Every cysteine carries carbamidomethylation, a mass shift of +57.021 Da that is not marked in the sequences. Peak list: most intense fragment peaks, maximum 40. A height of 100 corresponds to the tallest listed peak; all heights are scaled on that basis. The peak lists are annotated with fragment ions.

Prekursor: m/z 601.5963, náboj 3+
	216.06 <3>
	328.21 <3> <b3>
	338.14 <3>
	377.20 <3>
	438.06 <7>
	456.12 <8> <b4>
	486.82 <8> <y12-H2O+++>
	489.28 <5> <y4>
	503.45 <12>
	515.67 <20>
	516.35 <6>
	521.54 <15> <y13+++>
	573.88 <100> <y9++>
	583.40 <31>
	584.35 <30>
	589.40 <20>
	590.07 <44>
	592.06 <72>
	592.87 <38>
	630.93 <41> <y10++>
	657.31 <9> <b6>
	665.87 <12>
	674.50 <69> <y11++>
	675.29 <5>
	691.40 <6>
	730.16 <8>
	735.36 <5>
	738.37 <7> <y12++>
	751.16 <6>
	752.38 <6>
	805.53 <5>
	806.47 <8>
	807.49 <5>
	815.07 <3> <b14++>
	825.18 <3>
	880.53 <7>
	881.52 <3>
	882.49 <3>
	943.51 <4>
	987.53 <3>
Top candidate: [Gln->pyro-Glu]-QESQSNPLHYM[Oxidation]DQAR
Confidence: 99%
Not ruled out: n/a
Formula: C74H111N23O28S
Error: -1.0 ppm
Explained intensity: 42%
Measured neutral mass: 1801.767 Da

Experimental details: This sample is of Arabidopsis thaliana origin. Enzyme used for proteolysis: trypsin. Spectra from LTQ Orbitrap Velos. Fragments were measured at unit resolution, so match them within 0.5 m/z.